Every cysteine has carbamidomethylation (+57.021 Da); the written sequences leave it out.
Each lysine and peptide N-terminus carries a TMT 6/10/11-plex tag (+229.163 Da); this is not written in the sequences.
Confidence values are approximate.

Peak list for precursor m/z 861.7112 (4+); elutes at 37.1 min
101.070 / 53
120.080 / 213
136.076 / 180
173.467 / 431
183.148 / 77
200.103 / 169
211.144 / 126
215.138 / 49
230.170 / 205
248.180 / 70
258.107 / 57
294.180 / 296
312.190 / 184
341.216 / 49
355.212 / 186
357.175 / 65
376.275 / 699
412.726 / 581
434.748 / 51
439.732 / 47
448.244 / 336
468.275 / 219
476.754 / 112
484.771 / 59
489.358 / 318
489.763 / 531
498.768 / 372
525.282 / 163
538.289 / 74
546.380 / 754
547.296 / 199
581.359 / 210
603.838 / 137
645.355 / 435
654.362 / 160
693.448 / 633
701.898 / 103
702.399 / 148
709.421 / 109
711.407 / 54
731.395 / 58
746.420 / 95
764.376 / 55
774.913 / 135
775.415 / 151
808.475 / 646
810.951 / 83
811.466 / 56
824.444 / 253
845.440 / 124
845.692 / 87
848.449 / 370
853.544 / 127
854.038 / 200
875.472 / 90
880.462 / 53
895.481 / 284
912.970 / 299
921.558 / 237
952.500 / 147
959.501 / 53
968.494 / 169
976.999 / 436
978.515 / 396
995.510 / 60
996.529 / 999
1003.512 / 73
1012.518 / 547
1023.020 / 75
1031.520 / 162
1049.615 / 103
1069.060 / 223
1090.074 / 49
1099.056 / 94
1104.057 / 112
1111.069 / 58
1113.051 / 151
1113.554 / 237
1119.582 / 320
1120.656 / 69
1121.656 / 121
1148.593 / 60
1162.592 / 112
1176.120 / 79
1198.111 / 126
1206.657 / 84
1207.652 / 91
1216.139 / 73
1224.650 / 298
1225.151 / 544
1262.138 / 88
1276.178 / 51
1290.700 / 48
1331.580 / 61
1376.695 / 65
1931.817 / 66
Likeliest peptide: no reliable match

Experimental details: The sample was prepared from Thermochaetoides thermophila. Protein cleavage by trypsin. Instrument used: Q Exactive Plus. Fragmentation used: HCD.